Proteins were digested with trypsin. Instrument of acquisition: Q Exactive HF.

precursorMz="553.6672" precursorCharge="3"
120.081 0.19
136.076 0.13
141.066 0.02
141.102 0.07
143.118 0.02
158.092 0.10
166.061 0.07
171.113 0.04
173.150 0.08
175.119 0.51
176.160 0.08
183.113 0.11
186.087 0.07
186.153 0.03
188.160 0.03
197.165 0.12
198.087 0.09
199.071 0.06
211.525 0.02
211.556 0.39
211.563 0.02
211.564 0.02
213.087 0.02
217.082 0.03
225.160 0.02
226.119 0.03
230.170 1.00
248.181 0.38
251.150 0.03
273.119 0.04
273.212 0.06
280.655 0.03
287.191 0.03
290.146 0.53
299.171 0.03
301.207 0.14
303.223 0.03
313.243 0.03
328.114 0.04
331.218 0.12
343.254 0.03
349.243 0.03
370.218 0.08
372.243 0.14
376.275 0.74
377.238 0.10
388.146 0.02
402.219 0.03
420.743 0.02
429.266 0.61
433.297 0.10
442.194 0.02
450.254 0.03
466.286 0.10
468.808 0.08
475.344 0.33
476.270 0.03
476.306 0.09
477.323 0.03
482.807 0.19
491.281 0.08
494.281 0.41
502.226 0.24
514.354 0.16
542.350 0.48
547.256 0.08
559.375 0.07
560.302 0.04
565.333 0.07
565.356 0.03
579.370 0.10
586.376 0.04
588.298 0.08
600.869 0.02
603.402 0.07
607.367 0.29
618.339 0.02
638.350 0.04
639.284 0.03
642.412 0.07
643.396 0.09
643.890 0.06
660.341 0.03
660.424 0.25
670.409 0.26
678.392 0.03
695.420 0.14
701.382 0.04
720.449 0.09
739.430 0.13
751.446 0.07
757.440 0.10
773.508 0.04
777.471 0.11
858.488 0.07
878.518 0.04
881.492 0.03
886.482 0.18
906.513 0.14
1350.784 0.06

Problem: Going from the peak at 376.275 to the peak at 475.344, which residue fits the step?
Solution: The distance between the peaks is 99.069, which fits the residue mass of valine (V), 99.068.

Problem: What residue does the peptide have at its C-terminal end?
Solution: Lysine, K.

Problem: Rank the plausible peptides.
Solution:
1) (+229.16)-AAGLQSEIGQVK(+229.16) 0.99

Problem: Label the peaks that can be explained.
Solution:
y1 376.275
y2 475.344
y3 603.402
y4 660.424
y5 773.508
b1 301.207
b2 372.243
b3 429.266
b4 542.350
b5 670.409
b6 757.440
b7 886.482
y3-NH3 586.376
y4-H2O 642.412
y4-NH3 643.396
b6-H2O 739.430
a1 273.212
a4 514.354
a7 858.488
internal GLQ 299.171
intact tag 230.170
Likely also present: (+229.16)-TYIIGELHPDDR/3 at m/z 553.30, with y1 175.119, y2 290.146, b2 494.281, y4 502.226, b3 607.367, y5 639.284, b4 720.449, b5 777.471, b6 906.513